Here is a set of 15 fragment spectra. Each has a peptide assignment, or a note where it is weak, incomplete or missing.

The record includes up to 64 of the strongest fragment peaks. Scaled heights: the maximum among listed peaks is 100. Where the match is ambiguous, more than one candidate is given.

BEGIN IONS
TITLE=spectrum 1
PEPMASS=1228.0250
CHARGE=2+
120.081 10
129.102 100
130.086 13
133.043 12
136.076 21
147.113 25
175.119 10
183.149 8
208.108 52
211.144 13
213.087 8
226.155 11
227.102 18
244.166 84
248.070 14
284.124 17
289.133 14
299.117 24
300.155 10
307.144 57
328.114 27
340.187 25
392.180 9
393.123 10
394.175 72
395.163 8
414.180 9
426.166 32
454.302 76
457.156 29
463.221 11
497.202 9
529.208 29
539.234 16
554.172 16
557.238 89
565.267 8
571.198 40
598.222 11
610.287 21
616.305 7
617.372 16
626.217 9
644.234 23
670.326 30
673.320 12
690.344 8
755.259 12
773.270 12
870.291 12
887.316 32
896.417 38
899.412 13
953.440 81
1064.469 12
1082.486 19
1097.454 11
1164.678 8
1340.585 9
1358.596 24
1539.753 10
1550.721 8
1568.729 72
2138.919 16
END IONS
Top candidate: (fo)-C(cam)KPDDENPLEFEGPEIYSC(cam)K [probable, 90%]
Order taken from the database: C1-K2, P8-L9, E10-F11, P14-E15
Assigned peaks:
- y1, 147.113
- y2, 307.144
- y3, 394.175
- y4, 557.238
- y5, 670.326
- y7, 896.417
- y8, 953.440
- y9, 1082.486
- y11, 1358.596
- y13, 1568.729
- y18, 2138.919
- b3, 414.180
- b4, 529.208
- b5, 644.234
- b6, 773.270
- b7, 887.316
- b9, 1097.454
- y1-H2O, 129.102
- y1-NH3, 130.086
- y9-H2O, 1064.469
- y11-H2O, 1340.585
- y13-H2O, 1550.721
- b2-H2O, 299.117
- b6-H2O, 755.259
- b7-NH3, 870.291
- a2, 289.133
- int(PL-CO), 183.149
- int(PL), 211.144
- int(PD), 213.087
- int(KP), 226.155
- int(PE), 227.102
- int(SC(cam)), 248.070
- int(EGP), 284.124
- int(PDD), 328.114
- int(PLE), 340.187
- int(PDDE), 457.156
- int(PDDEN), 571.198
- int(PLEFEG), 673.320
- immonium F, 120.081
- immonium C(cam), 133.043
- immonium Y, 136.076

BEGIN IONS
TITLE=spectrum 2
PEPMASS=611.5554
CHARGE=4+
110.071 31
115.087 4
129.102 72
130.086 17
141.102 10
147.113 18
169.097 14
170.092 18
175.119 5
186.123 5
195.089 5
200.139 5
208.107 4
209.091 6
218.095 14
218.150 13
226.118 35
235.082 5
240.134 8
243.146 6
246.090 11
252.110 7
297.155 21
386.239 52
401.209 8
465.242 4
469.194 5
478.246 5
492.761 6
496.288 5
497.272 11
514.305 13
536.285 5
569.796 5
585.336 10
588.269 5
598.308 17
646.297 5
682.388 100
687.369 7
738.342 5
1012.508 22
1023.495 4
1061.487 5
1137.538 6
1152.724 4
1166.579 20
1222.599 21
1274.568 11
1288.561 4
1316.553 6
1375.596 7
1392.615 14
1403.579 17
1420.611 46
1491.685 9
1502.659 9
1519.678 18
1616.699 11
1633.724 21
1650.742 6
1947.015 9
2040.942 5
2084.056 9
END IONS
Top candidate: NMNHGQGGQRPNEVNKPAQPAAK [confident, 99%]
Order taken from the database: N1-M2, G5-E13, A18-Q19, P20-A21
Assigned peaks:
- y1, 147.113
- y2, 218.150
- y4, 386.239
- y6, 585.336
- y7, 682.388
- y19, 1947.015
- y20, 2084.056
- b2, 246.090
- b13, 1420.611
- b14, 1519.678
- b15, 1633.724
- y1-H2O, 129.102
- y1-NH3, 130.086
- y2-H2O, 200.139
- y5-NH3, 497.272
- b13-NH3, 1403.579
- b14-NH3, 1502.659
- b15-NH3, 1616.699
- b19-NH3, 2040.942
- a2, 218.095
- a13, 1392.615
- a14, 1491.685
- int(PA-CO), 141.102
- int(PA), 169.097
- int(HG), 195.089
- int(QP), 226.118
- int(PAA), 240.134
- int(NK), 243.146
- int(NH), 252.110
- int(PAQ), 297.155
- int(PAQPA), 465.242
- int(PAQPAA), 536.285
- immonium H, 110.071

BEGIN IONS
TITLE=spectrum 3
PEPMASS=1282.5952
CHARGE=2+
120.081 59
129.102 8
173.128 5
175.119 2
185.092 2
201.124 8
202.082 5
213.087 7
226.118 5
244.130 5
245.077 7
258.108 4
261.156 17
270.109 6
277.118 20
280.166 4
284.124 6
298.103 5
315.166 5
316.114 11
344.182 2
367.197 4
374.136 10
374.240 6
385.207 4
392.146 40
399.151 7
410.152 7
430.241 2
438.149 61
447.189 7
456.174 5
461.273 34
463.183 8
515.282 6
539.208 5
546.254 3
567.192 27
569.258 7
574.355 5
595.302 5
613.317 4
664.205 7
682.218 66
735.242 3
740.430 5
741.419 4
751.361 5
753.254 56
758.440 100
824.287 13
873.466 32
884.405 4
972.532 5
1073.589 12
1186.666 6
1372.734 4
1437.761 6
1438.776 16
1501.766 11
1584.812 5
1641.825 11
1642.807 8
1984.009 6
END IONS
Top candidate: C(pyrocam)FFEDAAVGPDGELTVDPSISLNK [likely, 70%]
Assigned peaks:
- y2, 261.156
- y3, 374.240
- y4, 461.273
- y5, 574.355
- y7, 758.440
- y8, 873.466
- y9, 972.532
- y10, 1073.589
- y11, 1186.666
- y13, 1372.734
- y15, 1584.812
- y16, 1641.825
- b3, 438.149
- b4, 567.192
- b5, 682.218
- b6, 753.254
- b7, 824.287
- y1-H2O, 129.102
- y2-NH3, 244.130
- y7-H2O, 740.430
- y7-NH3, 741.419
- b5-H2O, 664.205
- b6-H2O, 735.242
- a3, 410.152
- int(TV-CO), 173.128
- int(PS), 185.092
- int(TV), 201.124
- int(PD), 213.087
- int(ED), 245.077
- int(DAA), 258.108
- int(GPD), 270.109
- int(FE), 277.118
- int(EDA-H2O), 298.103
- int(SLN), 315.166
- int(EDA), 316.114
- int(ELT), 344.182
- int(FED-H2O), 374.136
- int(PSIS), 385.207
- int(FED), 392.146
- int(PDGE), 399.151
- int(FEDA), 463.183
- immonium F, 120.081

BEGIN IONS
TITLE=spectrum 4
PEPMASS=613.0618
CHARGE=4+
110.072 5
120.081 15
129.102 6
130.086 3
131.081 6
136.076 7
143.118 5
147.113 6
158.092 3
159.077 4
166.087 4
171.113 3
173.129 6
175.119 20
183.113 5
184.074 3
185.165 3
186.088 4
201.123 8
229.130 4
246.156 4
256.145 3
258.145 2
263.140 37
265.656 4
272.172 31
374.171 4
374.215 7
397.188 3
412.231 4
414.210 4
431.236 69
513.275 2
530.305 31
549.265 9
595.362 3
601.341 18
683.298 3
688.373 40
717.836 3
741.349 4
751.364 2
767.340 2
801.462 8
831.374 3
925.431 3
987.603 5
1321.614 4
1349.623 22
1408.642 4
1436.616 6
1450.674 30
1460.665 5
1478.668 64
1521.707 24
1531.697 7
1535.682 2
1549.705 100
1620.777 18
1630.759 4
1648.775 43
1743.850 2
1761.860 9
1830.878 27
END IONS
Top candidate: ISEQTVLPESVQEAVLSAVGQAR plus a calcium ion in place of two protons (+37.947 Da), site not determined [probable, 90%]
Assigned peaks:
- y1, 175.119
- y2, 246.156
- y3, 374.215
- y4, 431.236
- y5, 530.305
- y5 2+, 265.656
- y6, 601.341
- y7, 688.373
- y8, 801.462
- b2, 201.123
- b12, 1349.623
- b13, 1478.668
- b14, 1549.705
- b15, 1648.775
- b16, 1761.860
- y1-NH3, 158.092
- y2-NH3, 229.130
- y4-NH3, 414.210
- y5-NH3, 513.275
- b2-H2O, 183.113
- b13-H2O, 1460.665
- b14-H2O, 1531.697
- b15-H2O, 1630.759
- b16-H2O, 1743.850
- b17-H2O, 1830.878
- a2, 173.129
- a13, 1450.674
- a14, 1521.707
- a15, 1620.777
- int(SA-CO), 131.081
- int(AV-CO), 143.118
- int(SA), 159.077
- int(AV), 171.113
- int(GQ), 186.088
- int(SAV), 258.145

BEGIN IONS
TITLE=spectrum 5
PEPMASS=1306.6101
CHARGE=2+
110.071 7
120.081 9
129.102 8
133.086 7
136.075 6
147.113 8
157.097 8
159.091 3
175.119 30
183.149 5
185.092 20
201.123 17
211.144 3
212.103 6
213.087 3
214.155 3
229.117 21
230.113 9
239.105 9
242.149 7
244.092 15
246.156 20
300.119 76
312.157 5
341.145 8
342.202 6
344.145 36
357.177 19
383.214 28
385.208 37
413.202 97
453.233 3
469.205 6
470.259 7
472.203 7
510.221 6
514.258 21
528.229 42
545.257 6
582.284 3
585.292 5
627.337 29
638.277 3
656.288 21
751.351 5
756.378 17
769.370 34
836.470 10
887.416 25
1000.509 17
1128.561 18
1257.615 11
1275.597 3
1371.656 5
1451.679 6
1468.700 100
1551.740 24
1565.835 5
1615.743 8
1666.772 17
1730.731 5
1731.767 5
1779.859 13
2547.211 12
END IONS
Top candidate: (fo)-GVDLDQLLDM(ox)PNEQLMELMHAR [probable, 90%]
Order taken from the database: G1-V2, L8-D9
Assigned peaks:
- y1, 175.119
- y2, 246.156
- y3, 383.214
- y4, 514.258
- y5, 627.337
- y6, 756.378
- y7, 887.416
- y8, 1000.509
- y9, 1128.561
- y10, 1257.615
- y11, 1371.656
- y12, 1468.700
- y13, 1615.743
- b2, 185.092
- b3, 300.119
- b4, 413.202
- b5, 528.229
- b6, 656.288
- b7, 769.370
- y12-NH3, 1451.679
- y13-CH4SO, 1551.740
- y14-CH4SO, 1666.772
- y15-CH4SO, 1779.859
- b5-H2O, 510.221
- b6-H2O, 638.277
- b7-H2O, 751.351
- a2, 157.097
- a4, 385.208
- int(DL-CO), 201.123
- int(PN), 212.103
- int(QL-CO), 214.155
- int(DL), 229.117
- int(QL), 242.149
- int(DQ), 244.092
- int(PNE), 341.145
- int(LLD), 342.202
- int(DLD), 344.145
- int(LDQ), 357.177
- int(PNEQ), 469.205
- int(LDQL), 470.259
- int(DLDQ), 472.203
- int(PNEQL), 582.284
- immonium H, 110.071

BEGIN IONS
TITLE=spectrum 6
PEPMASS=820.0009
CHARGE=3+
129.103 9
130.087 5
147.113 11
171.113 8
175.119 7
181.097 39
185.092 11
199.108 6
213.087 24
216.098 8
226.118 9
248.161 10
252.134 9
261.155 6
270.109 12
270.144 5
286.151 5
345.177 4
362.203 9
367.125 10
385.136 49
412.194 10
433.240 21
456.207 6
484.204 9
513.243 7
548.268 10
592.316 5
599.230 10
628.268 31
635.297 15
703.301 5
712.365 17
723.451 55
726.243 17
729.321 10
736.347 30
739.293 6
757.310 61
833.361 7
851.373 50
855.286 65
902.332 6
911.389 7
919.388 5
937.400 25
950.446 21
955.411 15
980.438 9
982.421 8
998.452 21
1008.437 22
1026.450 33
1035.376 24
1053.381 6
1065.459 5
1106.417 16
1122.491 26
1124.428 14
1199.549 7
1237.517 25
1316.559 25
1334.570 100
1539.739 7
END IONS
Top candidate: REGS(ph)TDEPTAPDGDVDTSDANTK [likely, 80%]; REGST(ph)DEPTAPDGDVDTSDANTK [unlikely, 15%]
Assigned peaks, taking the likeliest candidate:
- y1, 147.113
- y2, 248.161
- y3, 362.203
- y4, 433.240
- y5, 548.268
- y6, 635.297
- y7, 736.347
- y8, 851.373
- y9, 950.446
- y11, 1122.491
- y12, 1237.517
- y13, 1334.570
- y14 2+, 703.301
- b2, 286.151
- b6, 726.243
- b7, 855.286
- b9, 1053.381
- b10, 1124.428
- y1-H2O, 129.103
- y1-NH3, 130.087
- y3-NH3, 345.177
- y8-H2O, 833.361
- y13-H2O, 1316.559
- b4-H3PO4, 412.194
- b5-H3PO4, 513.243
- b6-H3PO4, 628.268
- b7-H3PO4, 757.310
- b9-H3PO4, 955.411
- b9-H2O, 1035.376
- b10-H3PO4, 1026.450
- b10-H2O, 1106.417
- int(PT-CO), 171.113
- int(PT-H2O), 181.097
- int(PD-CO), 185.092
- int(PT), 199.108
- int(PD), 213.087
- int(NT), 216.098
- int(PTA-H2O), 252.134
- int(PDG), 270.109
- int(PTA), 270.144
- int(PDGD), 385.136
- int(PDGDV), 484.204
- int(PDGDVD), 599.230

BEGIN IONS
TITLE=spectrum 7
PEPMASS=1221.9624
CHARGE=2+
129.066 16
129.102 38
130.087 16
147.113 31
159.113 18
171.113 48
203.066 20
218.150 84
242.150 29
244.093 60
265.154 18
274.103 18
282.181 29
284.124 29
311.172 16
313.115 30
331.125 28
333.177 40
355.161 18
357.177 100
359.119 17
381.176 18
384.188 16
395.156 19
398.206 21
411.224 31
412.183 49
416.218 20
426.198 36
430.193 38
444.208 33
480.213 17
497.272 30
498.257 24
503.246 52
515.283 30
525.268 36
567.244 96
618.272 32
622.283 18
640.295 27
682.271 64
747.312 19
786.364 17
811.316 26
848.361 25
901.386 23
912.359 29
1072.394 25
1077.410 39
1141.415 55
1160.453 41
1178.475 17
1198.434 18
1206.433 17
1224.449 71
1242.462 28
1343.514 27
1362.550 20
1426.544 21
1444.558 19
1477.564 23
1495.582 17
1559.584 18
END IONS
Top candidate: LGADSVNEDTTTS(ph)C(cam)TEDSM(ox)DAK [probable, 95%]
Order taken from the database: L1-G2, V6-E8, T10-S13
Assigned peaks:
- y1, 147.113
- y2, 218.150
- y3, 333.177
- y4, 480.213
- y5, 567.244
- y6, 682.271
- y7, 811.316
- y8, 912.359
- y9, 1072.394
- b2, 171.113
- b3, 242.150
- b4, 357.177
- b5, 444.208
- b8, 786.364
- b9, 901.386
- y1-H2O, 129.102
- y1-NH3, 130.087
- y5-CH4SO, 503.246
- y6-CH4SO, 618.272
- y7-CH4SO, 747.312
- y8-CH4SO, 848.361
- y10-H3PO4, 1141.415
- y11-H3PO4, 1242.462
- y12-H3PO4, 1343.514
- y13-H3PO4, 1444.558
- y14-H3PO4, 1559.584
- b5-H2O, 426.198
- b6-H2O, 525.268
- b7-NH3, 640.295
- int(GA), 129.066
- int(DS), 203.066
- int(NE), 244.093
- int(ADS), 274.103
- int(GADS), 331.125
- int(NED), 359.119
- int(SVNE), 430.193

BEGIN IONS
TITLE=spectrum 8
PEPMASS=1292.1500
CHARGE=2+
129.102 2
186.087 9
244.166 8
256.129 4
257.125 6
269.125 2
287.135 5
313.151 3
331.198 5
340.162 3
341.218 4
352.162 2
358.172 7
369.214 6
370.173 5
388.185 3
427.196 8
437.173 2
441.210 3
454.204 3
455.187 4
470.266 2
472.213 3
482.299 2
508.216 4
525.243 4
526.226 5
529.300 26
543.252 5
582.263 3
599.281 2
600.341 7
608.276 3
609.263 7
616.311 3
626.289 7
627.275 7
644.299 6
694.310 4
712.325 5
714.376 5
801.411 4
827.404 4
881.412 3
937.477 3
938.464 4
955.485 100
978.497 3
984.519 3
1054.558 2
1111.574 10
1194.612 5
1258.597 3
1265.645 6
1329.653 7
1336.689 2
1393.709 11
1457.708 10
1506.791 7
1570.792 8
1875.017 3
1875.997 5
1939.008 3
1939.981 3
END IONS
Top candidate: NAATGGATPSAILGAAM(ox)GVPGSNAPTSPK as its M+1 isotope [confident, 99%]
Order taken from the database: N1-A2, P9-I12, G14-A15, A16-M17, P20-G21, P25-T26, P28-K29
Assigned peaks:
- y2, 244.166
- y3, 331.198
- y5, 529.300
- y6, 600.341
- y7, 714.376
- y8, 801.411
- y10, 955.485
- y11, 1054.558
- y12, 1111.574
- y14, 1329.653
- y16, 1457.708
- y17, 1570.792
- y21, 1939.008
- b2, 186.087
- b3, 257.125
- b4, 358.172
- b6, 472.213
- b7, 543.252
- b8, 644.299
- y1-H2O, 129.102
- y10-H2O, 937.477
- y10-NH3, 938.464
- y13-CH4SO, 1194.612
- y14-CH4SO, 1265.645
- y15-CH4SO, 1336.689
- y16-CH4SO, 1393.709
- y17-CH4SO, 1506.791
- b4-H2O, 340.162
- b6-H2O, 454.204
- b6-NH3, 455.187
- b7-H2O, 525.243
- b7-NH3, 526.226
- b8-H2O, 626.289
- b8-NH3, 627.275
- b11-H2O, 881.412
- int(PSA), 256.129
- int(ATGG), 287.135
- int(PSAI), 369.214
- int(SNAP), 370.173
- int(PGSNA), 427.196
- int(PSAIL), 482.299

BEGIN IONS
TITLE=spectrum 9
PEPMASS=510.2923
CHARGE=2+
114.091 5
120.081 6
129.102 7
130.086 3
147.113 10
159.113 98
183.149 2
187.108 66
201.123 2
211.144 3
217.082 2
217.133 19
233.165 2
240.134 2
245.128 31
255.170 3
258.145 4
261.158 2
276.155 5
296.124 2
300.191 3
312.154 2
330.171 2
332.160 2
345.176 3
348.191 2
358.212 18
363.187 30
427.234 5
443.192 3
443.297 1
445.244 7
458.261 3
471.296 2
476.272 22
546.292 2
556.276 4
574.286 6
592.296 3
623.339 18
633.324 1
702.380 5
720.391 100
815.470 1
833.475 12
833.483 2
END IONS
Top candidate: SVIPFLSEK [confident, 99%]
Order taken from the database: S1-V2
Assigned peaks:
- y1, 147.113
- y2, 276.155
- y3, 363.187
- y4, 476.272
- y5, 623.339
- y6, 720.391
- y7, 833.475
- b2, 187.108
- b3, 300.191
- y1-H2O, 129.102
- y1-NH3, 130.086
- y2-H2O, 258.145
- y3-H2O, 345.176
- y4-H2O, 458.261
- y6-H2O, 702.380
- y7-H2O, 815.470
- a2, 159.113
- int(IP-CO), 183.149
- int(LS), 201.123
- int(IP), 211.144
- int(SE), 217.082
- int(PF-CO), 217.133
- int(FL-CO), 233.165
- int(PF), 245.128
- int(FL), 261.158
- int(FLS), 348.191
- int(IPF), 358.212
- int(PFLS), 445.244
- int(IPFL), 471.296
- int(PFLSE), 574.286
- immonium F, 120.081

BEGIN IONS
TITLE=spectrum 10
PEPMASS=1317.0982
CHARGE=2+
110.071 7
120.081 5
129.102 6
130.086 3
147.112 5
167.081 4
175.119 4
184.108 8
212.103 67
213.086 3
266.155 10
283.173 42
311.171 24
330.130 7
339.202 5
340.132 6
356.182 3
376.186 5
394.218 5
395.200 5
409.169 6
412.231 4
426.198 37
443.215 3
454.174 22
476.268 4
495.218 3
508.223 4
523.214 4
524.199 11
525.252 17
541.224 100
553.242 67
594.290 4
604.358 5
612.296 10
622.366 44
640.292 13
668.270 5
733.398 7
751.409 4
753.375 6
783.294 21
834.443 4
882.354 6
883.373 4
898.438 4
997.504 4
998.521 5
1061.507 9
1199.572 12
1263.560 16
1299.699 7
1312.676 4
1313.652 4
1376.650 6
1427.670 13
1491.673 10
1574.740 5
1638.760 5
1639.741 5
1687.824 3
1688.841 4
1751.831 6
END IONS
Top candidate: C(pyrocam)VPNVDDVLFDISDYM(ox)EPLQHK [likely, 70%]
Assigned peaks:
- y1, 147.112
- y3, 412.231
- y5, 622.366
- y6, 751.409
- y7, 898.438
- y8, 1061.507
- y10, 1263.560
- y11, 1376.650
- y12, 1491.673
- y14, 1751.831
- b3, 340.132
- b4, 454.174
- b5, 553.242
- b6, 668.270
- b7, 783.294
- y1-H2O, 129.102
- y1-NH3, 130.086
- y3-H2O, 394.218
- y3-NH3, 395.200
- y6-H2O, 733.398
- y7-CH4SO, 834.443
- y8-CH4SO, 997.504
- y10-CH4SO, 1199.572
- y12-CH4SO, 1427.670
- y13-CH4SO, 1574.740
- y14-CH4SO, 1687.824
- a5, 525.252
- int(VPN), 311.171
- int(VDD), 330.130
- int(PLQ), 339.202
- int(LFD), 376.186
- int(PNVD), 426.198
- int(DDVL), 443.215
- int(PNVDD), 541.224
- int(PNVDDV), 640.292
- immonium H, 110.071
- immonium F, 120.081
- y14-CH4SO 13C, 1688.841

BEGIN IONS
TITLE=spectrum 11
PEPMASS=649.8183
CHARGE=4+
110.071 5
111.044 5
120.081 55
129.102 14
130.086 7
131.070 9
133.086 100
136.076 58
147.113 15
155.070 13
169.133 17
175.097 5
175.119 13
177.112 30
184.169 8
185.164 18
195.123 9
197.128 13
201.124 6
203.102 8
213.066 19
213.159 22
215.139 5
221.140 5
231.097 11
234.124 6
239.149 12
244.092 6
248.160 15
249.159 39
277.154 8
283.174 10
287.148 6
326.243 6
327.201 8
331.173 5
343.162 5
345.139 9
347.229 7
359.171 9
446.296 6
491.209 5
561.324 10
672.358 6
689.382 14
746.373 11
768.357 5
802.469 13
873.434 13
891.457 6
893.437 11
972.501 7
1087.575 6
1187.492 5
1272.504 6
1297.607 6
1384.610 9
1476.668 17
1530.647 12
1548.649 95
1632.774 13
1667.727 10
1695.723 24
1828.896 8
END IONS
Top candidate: YITENFPVSTTAADFVIQDVVTK, carrying a calcium ion in place of two protons (+37.947 Da) at an undetermined site [probable, 90%]
Assigned peaks:
- y1, 147.113
- y2, 248.160
- y3, 347.229
- y4, 446.296
- y5, 561.324
- y6, 689.382
- y7, 802.469
- y15, 1632.774
- y17, 1828.896
- b2, 277.154
- b6, 768.357
- b14, 1548.649
- b15, 1695.723
- y1-H2O, 129.102
- y1-NH3, 130.086
- y4-NH3 2+, 215.139
- y6-NH3, 672.358
- b14-H2O, 1530.647
- a2, 249.159
- a15, 1667.727
- int(PV-CO), 169.133
- int(VI-CO), 185.164
- int(PV), 197.128
- int(VT), 201.124
- int(TT), 203.102
- int(VI), 213.159
- int(TE), 231.097
- int(EN), 244.092
- int(QDV), 343.162
- int(TEN), 345.139
- int(NFP), 359.171
- immonium F, 120.081
- immonium Y, 136.076

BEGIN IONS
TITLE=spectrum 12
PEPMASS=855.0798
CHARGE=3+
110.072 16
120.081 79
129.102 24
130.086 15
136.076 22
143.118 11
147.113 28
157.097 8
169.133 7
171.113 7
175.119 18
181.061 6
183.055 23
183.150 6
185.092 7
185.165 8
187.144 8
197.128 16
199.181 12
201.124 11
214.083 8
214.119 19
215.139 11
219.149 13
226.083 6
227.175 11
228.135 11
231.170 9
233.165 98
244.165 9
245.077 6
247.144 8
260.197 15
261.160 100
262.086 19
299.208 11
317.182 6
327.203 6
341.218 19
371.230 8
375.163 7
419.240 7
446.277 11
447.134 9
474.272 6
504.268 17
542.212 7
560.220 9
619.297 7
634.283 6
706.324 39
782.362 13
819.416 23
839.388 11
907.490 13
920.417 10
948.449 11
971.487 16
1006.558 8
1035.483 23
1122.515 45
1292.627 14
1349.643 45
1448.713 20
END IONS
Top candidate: LTAC(cam)HQAGPSN(deam)GQGLVSSLM(ox)NYLK [likely, 75%]; LTAC(cam)HQAGPSNGQ(deam)GLVSSLM(ox)NYLK [unlikely, 5%]
Assigned peaks, taking the likeliest candidate:
- y1, 147.113
- y2, 260.197
- y8, 971.487
- b2, 215.139
- b7, 782.362
- b8, 839.388
- y1-H2O, 129.102
- y1-NH3, 130.086
- y8-CH4SO, 907.490
- y9-CH4SO, 1006.558
- b2-H2O, 197.128
- a2, 187.144
- immonium H, 110.072
- immonium Y, 136.076

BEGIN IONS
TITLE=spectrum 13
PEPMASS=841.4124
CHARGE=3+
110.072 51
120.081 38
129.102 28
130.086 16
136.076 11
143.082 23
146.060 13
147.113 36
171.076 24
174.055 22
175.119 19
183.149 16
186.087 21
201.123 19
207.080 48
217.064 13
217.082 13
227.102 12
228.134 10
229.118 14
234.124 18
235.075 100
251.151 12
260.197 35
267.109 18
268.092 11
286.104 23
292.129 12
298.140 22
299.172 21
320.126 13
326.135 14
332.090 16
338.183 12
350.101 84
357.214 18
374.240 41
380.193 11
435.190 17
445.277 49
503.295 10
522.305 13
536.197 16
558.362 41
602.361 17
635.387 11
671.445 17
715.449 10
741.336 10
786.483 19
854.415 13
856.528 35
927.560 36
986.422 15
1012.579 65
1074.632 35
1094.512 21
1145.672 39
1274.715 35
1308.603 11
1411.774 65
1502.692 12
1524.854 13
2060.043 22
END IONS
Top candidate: M(ox)SDIDTW(kyn)EIHEAFAGQILANLK [probable, 85%]
Order taken from the database: M1-S2, D5-E8, G15-Q16
Assigned peaks:
- y1, 147.113
- y2, 260.197
- y3, 374.240
- y4, 445.277
- y5, 558.362
- y6, 671.445
- y8, 856.528
- y9, 927.560
- y10, 1074.632
- y11, 1145.672
- y12, 1274.715
- y13, 1411.774
- y14, 1524.854
- y18, 2060.043
- b2, 235.075
- b3, 350.101
- y1-H2O, 129.102
- y1-NH3, 130.086
- y3-NH3, 357.214
- b2-CH4SO, 171.076
- b2-H2O, 217.064
- b3-CH4SO, 286.104
- b3-H2O, 332.090
- a2, 207.080
- int(GQ), 186.087
- int(DI-CO), 201.123
- int(DT), 217.082
- int(NL), 228.134
- int(DI), 229.118
- int(IH), 251.151
- int(HE), 267.109
- int(TW(kyn)), 292.129
- int(GQI), 299.172
- int(W(kyn)E), 320.126
- int(EIH), 380.193
- int(DTW(kyn)E), 536.197
- immonium H, 110.072
- immonium F, 120.081

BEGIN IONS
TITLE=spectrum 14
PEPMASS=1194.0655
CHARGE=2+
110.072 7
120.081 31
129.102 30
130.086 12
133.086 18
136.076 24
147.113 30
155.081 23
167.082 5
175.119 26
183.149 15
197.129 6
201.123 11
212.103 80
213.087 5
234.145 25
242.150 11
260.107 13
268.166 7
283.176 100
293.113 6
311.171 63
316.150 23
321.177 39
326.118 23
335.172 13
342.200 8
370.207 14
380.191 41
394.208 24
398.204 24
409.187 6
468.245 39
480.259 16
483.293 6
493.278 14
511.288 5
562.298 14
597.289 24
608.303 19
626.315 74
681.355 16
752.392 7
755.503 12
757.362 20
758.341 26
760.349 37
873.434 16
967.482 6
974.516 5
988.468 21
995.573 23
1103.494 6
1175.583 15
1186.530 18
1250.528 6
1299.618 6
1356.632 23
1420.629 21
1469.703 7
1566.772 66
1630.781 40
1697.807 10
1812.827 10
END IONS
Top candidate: PGGVSLDMPLGLM(ox)DDIYEFSSK [confident, 99%]
Order taken from the database: P1-G2, P9-L10, G11-L12
Assigned peaks:
- y1, 147.113
- y2, 234.145
- y3, 321.177
- y4, 468.245
- y5, 597.289
- y6, 760.349
- y7, 873.434
- y8, 988.468
- y9, 1103.494
- y10, 1250.528
- y12, 1420.629
- y14, 1630.781
- b2, 155.081
- b3, 212.103
- b4, 311.171
- b5, 398.204
- b6, 511.288
- b7, 626.315
- b8, 757.362
- b10, 967.482
- y1-H2O, 129.102
- y1-NH3, 130.086
- y10-CH4SO, 1186.530
- y11-CH4SO, 1299.618
- y12-CH4SO, 1356.632
- y14-CH4SO, 1566.772
- y15-CH4SO, 1697.807
- y16-CH4SO, 1812.827
- b5-H2O, 380.191
- b6-H2O, 493.278
- b7-H2O, 608.303
- a4, 283.176
- a5, 370.207
- a6, 483.293
- int(SL), 201.123
- int(PLG), 268.166
- int(YE), 293.113
- int(SLD), 316.150
- immonium F, 120.081
- immonium Y, 136.076

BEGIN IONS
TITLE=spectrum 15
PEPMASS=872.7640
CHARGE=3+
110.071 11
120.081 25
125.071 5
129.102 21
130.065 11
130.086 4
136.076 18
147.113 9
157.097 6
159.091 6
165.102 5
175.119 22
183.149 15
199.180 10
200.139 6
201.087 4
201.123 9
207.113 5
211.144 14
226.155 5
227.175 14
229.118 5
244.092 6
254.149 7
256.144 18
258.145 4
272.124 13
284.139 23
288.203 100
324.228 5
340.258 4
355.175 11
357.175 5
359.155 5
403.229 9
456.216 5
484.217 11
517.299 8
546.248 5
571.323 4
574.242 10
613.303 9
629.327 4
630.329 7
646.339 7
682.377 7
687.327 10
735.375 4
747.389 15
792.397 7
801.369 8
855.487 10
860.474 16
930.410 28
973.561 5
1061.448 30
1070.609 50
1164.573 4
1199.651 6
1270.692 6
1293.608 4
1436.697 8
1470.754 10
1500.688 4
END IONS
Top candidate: SFMAHLNEMPWAEPLLTEQIEK as its M+2 isotope [confident, 99%]
Order taken from the database: S1-H5, P10-W11, Q19-E21
Assigned peaks:
- y1, 147.113
- y4, 517.299
- y5, 646.339
- y6, 747.389
- y7, 860.474
- y8, 973.561
- y9, 1070.609
- y10, 1199.651
- y11, 1270.692
- b5, 574.242
- b6, 687.327
- b7, 801.369
- b8, 930.410
- b9, 1061.448
- y1-H2O, 129.102
- y1-NH3, 130.086
- y2-H2O, 258.145
- a2, 207.113
- a5, 546.248
- int(PLL), 324.228
- int(PWA), 355.175
- int(LNE), 357.175
- int(TEQ), 359.155
- int(PWAE), 484.217
- int(PLLTEQ), 682.377
- immonium H, 110.071
- immonium F, 120.081
- immonium W, 159.091

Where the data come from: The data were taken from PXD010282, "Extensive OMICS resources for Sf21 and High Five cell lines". Organisms in this study: Spodoptera frugiperda and Trichoplusia ni. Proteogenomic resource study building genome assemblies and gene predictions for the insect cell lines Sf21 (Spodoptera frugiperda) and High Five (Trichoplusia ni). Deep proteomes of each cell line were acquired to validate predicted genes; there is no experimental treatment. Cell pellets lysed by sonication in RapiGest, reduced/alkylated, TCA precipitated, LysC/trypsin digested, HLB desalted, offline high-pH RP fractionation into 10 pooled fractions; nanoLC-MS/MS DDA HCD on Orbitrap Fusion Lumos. The protease used was trypsin. Where isotope peaks gave a fragment's charge, it was converted to its singly charged m/z.